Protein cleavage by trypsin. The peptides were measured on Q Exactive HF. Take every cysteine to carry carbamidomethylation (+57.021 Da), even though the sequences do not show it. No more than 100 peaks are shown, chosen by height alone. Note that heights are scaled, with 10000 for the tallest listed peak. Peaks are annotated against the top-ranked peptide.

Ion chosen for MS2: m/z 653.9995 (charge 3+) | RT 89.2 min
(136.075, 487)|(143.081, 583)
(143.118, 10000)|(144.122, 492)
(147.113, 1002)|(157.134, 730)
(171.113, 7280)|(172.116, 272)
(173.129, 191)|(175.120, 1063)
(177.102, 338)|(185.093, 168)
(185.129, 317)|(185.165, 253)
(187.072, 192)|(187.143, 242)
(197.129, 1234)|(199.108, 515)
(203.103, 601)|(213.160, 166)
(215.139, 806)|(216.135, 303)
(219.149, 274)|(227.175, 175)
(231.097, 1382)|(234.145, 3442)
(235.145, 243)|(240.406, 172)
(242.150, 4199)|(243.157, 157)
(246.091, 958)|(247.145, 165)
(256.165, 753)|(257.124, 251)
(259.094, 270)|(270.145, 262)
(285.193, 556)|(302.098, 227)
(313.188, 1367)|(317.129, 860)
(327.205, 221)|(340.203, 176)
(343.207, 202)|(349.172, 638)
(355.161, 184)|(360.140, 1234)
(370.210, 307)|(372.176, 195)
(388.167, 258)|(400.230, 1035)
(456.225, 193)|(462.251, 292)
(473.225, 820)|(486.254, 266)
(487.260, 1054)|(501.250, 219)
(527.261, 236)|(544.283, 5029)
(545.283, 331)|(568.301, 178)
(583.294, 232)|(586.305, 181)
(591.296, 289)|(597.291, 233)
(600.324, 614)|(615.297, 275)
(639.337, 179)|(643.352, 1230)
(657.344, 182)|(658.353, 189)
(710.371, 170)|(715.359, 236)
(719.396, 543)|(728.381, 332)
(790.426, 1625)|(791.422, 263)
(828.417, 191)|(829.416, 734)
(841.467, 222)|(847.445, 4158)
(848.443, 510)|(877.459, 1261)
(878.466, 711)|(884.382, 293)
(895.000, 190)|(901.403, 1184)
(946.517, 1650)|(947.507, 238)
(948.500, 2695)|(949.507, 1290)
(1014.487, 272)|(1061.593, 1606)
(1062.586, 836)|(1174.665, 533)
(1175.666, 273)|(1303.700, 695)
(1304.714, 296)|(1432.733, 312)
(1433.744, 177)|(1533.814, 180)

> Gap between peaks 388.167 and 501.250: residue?
Between the peaks lies a gap of 113.083, matching leucine or isoleucine (L/I), for which the residue mass is 113.084.

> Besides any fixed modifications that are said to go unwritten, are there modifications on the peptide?
The answer is no.

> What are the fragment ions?
y1	175.12
y3	343.21
y4	400.23
y5	487.26
y6	544.28
y7	643.35
y8	790.43
y9	847.45
y10	946.52
b2	246.09
b3	317.13
b4	388.17
b5	501.25
b6	600.32
b7	715.36
b9	901.40
b10	1014.49
y6-NH3	527.26
y9-H2O	829.42
y12-NH3^2	586.31
b6-NH3	583.29
b9-NH3	884.38
internal-AAL	256.17
internal-NAA	257.12
internal-DGE	302.10
internal-NAAL	370.21
y6 13C	545.28
y9 13C	848.44

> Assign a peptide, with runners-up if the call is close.
MNAALVDGEIVGFVGSGPAR (confidence 0.90)
Apparently also in the isolation window: AVAAITEELLASAKEIDSK, 3+, precursor 653.69. Ions: y1 147.11, b2 171.11, y2 234.15, b3 242.15, b4 313.19, y3 349.17, y5 591.30, y6 719.40, y8 877.46, y9 948.50, y11 1174.67